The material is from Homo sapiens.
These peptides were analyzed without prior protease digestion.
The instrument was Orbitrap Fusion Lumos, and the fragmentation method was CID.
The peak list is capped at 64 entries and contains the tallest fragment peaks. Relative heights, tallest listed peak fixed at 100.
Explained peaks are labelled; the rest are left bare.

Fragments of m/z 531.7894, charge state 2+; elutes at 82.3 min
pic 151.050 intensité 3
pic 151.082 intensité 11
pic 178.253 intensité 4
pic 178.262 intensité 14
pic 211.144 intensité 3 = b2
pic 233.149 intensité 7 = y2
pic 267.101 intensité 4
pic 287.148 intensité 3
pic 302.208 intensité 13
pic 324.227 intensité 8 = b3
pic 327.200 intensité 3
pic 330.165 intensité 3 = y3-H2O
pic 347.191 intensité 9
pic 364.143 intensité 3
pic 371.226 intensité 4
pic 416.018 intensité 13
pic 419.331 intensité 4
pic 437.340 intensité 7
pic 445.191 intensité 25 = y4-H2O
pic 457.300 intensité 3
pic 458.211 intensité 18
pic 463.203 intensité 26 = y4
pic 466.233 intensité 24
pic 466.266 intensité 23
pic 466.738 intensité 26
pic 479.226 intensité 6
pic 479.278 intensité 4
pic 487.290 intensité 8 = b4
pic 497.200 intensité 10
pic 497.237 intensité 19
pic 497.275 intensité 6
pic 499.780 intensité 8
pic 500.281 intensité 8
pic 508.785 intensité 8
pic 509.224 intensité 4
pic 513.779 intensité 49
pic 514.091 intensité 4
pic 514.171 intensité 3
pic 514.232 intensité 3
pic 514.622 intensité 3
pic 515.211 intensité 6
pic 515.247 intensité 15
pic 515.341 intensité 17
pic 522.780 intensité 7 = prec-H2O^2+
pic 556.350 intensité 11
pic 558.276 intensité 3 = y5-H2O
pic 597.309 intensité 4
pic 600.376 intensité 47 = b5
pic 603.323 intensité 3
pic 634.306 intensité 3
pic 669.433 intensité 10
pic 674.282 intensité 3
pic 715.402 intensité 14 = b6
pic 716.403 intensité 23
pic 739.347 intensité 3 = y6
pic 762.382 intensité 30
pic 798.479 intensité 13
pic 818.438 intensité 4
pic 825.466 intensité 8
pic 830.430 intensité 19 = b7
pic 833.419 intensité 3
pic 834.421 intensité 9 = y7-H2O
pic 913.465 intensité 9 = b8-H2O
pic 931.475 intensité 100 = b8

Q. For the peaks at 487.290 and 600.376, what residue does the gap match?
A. They sit 113.086 apart, and that matches leucine or isoleucine (L/I) (residue mass 113.084).

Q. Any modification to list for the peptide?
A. No, nothing to report.

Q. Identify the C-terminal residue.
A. The residue is leucine or isoleucine (L/I).

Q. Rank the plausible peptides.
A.
1) IPLYIDDTL (98%)

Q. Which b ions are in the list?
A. b2, b3, b4, b5, b6, b7 and b8.

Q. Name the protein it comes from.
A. Gametogenetin-binding protein 2 (GGNBP2, Q9H3C7), residues 22 to 30.

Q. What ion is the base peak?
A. Peak at m/z 931.475, assigned b8: the first 8 residues (IPLYIDDT), charge 1+.

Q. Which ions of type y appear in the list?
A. y2, y4 and y6.